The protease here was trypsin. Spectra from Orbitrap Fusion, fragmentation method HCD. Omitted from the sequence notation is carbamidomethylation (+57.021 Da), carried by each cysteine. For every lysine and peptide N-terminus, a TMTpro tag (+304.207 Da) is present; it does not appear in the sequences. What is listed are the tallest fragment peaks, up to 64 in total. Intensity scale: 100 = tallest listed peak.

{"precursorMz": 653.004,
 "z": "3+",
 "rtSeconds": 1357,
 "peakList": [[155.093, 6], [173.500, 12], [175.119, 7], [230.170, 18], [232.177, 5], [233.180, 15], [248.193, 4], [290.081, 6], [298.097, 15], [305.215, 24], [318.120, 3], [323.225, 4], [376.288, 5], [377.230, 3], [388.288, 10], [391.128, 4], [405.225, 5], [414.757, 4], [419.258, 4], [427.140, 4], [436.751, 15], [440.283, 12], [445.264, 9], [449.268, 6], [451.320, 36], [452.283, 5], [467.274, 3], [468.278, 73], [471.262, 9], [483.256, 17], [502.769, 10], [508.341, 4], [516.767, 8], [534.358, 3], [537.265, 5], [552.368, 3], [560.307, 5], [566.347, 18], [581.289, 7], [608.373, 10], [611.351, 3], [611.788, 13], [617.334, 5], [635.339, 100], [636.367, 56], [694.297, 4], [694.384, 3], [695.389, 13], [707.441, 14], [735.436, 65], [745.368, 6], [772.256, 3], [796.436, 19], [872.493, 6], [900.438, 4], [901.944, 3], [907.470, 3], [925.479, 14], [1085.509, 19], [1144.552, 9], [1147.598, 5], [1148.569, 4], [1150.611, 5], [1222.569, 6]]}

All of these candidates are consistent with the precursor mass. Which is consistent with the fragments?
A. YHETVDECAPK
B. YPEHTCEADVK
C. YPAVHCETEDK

YPAVHCETEDK, listed as C. Totals of matched b and y ions: 3 for A, 4 for B and 16 for C.

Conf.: confident, 99%
Peak annotations: 451.320 y1 | 566.347 y2 | 695.389 y3 | 796.436 y4 | 925.479 y5 | 1085.509 y6 | 1222.569 y7 | 611.788 y7^2 | 745.368 y10^2 | 468.278 b1 | 636.367 b3 | 735.436 b4 | 872.493 b5 | 436.751 b5^2 | 516.767 b6^2 | 581.289 b7^2 | 907.470 y5-H2O | 440.283 a1 | 608.373 a3 | 707.441 a4 | 290.081 internal CE | 298.097 internal HC | 391.128 internal CET | 405.225 internal PAVH | 427.140 internal HCE | 694.297 internal PAVHCE | 305.215 tag ion